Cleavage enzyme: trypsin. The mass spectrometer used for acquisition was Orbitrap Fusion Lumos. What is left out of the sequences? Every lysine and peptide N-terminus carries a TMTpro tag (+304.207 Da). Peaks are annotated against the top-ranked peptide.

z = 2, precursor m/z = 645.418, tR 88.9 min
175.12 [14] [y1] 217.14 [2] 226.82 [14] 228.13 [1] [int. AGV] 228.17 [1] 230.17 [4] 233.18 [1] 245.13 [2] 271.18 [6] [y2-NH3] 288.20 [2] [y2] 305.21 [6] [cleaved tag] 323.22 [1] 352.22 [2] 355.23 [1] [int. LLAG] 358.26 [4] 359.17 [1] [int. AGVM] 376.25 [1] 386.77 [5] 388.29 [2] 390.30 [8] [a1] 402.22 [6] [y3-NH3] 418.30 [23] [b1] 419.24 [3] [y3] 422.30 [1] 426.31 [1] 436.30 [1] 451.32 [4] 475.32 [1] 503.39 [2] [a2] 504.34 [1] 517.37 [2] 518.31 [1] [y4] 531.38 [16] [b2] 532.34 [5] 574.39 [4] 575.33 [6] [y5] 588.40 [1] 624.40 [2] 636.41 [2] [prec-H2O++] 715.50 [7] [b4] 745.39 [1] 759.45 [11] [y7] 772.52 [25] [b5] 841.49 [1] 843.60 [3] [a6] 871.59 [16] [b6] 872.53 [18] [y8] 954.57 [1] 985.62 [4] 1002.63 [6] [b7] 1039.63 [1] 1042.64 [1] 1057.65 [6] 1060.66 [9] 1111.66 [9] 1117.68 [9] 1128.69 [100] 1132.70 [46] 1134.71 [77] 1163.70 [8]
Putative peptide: LLLAGVMLR
Conf.: near certain, 99%
Bonds covered: 7 of 8